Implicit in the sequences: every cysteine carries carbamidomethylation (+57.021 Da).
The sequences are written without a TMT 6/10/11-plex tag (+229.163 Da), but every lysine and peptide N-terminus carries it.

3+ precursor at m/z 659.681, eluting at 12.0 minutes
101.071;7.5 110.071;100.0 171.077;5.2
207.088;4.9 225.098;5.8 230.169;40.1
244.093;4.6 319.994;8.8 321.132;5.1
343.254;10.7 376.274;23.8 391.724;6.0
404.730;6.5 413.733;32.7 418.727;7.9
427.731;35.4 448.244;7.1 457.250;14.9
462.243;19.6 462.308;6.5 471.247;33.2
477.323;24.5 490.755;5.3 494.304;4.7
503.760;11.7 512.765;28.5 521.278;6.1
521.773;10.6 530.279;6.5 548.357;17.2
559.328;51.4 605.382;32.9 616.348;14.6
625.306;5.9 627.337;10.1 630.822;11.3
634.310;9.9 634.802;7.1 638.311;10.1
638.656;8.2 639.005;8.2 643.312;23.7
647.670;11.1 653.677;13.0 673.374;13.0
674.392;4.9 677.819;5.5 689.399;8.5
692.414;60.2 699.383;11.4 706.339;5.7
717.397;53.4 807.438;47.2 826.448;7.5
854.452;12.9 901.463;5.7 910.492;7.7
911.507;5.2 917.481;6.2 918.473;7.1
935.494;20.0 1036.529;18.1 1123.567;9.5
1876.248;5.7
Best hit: LTN(+0.98)GTHSTQDSGATK
P(correct): 0.98
Molecular formula: C76[13C]8H139N21[15N]2O31; Calculated mass: 1976.0216 Da; Cleavages seen: 13 of 14; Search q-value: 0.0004; Species: Gallus gallus; Stretches of unproven order: T2-N3
Peak assignments:
  376.274 y1
  477.323 y2
  548.357 y3
  605.382 y4
  692.414 y5
  807.438 y6
  935.494 y7
  1123.567 y9
  630.822 y10++
  343.254 b1
  559.328 b3
  616.348 b4
  717.397 b5
  854.452 b6
  427.731 b6++
  471.247 b7++
  521.773 b8++
  643.312 b10++
  917.481 y7-H2O
  918.473 y7-NH3
  699.383 b5-H2O
  418.727 b6-H2O++
  462.243 b7-H2O++
  512.765 b8-H2O++
  634.310 b10-H2O++
  634.802 b10-NH3++
  677.819 b11-H2O++
  706.339 b12-H2O++
  689.399 a5
  653.677 precursor-H2O+++
  207.088 HS-H2O internal
  225.098 HS internal
  244.093 QD internal
  101.071 immonium Q
  110.071 immonium H
  230.169 whole tag

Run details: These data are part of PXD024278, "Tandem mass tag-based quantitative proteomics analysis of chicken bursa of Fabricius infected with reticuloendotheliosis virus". The sample was taken from Gallus gallus. Sample conditions: strain: specific-pathogen-free chicken; material: bursa of Fabricius; fraction: 5. Digest: trypsin. Setup: Q Exactive Plus, HCD.